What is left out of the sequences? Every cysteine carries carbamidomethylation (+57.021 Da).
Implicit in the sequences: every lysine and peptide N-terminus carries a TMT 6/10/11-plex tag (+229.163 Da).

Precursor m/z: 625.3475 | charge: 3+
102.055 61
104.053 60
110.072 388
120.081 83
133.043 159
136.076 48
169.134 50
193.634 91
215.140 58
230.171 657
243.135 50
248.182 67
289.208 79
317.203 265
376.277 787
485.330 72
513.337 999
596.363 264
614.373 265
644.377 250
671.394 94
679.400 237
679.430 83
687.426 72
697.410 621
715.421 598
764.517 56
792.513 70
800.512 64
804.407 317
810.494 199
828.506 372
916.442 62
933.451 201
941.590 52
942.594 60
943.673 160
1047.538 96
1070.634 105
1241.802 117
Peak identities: 376.277 is y1+, 513.337 is y2+, 644.377 is y3+, 804.407 is y4+, 933.451 is y5+, 317.203 is b1+, 614.373 is b4+, 715.421 is b5+, 828.506 is b6+, 941.590 is b7+, 1070.634 is b8+, 596.363 is b4-H2O+, 697.410 is b5-H2O+, 810.494 is b6-H2O+, 289.208 is a1+, 485.330 is a3+, 687.426 is a5+, 800.512 is a6+, 215.140 is TL internal, 243.135 is LE internal, 102.055 is imm E, 104.053 is imm M, 110.072 is imm H, 133.043 is imm C(cam), 230.171 is whole tag, 942.594 is b7+ isotope
Proposed sequence: SPVTTLLECMHK, 99%
Modifications: only the fixed ones | Monoisotopic mass: 1873.0207 Da | Mass error: -0.0 ppm | Matched intensity: 84% | Source protein: Double-stranded RNA-specific adenosine deaminase (ADAR, P55265) | Residues: 614-625 | Organism: Homo sapiens | Order not shown by the fragments: P2-T4

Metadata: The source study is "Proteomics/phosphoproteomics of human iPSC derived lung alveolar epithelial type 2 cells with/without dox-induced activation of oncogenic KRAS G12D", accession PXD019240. Source species: Homo sapiens. Sample details: strain: iPSC line with NKX2-1 GFP and SFTPC tdTomato reporters; material: iPSC-derived alveolar epithelial type 2 cells; genotype: doxycycline-inducible KRAS G12D in AAVS1; extract: whole proteome; tmt mix: doxycycline vs vehicle. Digestion: trypsin. Instrument: Q Exactive HF-X. Where isotope peaks gave a fragment's charge, it was converted to its singly charged m/z.